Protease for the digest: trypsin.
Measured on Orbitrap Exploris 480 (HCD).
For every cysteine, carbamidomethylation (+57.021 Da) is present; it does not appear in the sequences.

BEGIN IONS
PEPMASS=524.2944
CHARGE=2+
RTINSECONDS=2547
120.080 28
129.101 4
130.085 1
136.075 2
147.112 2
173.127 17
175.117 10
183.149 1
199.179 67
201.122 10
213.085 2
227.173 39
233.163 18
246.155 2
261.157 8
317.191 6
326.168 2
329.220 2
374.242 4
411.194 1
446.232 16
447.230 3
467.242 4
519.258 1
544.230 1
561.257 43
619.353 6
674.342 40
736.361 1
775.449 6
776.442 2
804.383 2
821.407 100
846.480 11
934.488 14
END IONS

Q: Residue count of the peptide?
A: Number of residues: 9.

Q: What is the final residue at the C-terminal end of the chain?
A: Arginine (R)

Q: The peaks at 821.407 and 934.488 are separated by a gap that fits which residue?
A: Observed difference: 113.081. Matching residue: leucine or isoleucine (L/I). Residue mass: 113.084.

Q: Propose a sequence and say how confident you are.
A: LLFLDEAAR (very strong)

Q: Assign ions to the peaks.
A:
120.080 Imm-F
175.117 y1
199.179 a2
227.173 b2
233.163 int(LF-CO)
246.155 y2
261.157 int(LF)
317.191 y3
374.242 b3
446.232 y4
544.230 y5-NH3
561.257 y5
674.342 y6
804.383 y7-NH3
821.407 y7
934.488 y8

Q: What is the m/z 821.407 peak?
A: m/z 821.407 is identified as y7, representing the last 7 residues (FLDEAAR), charge 1+.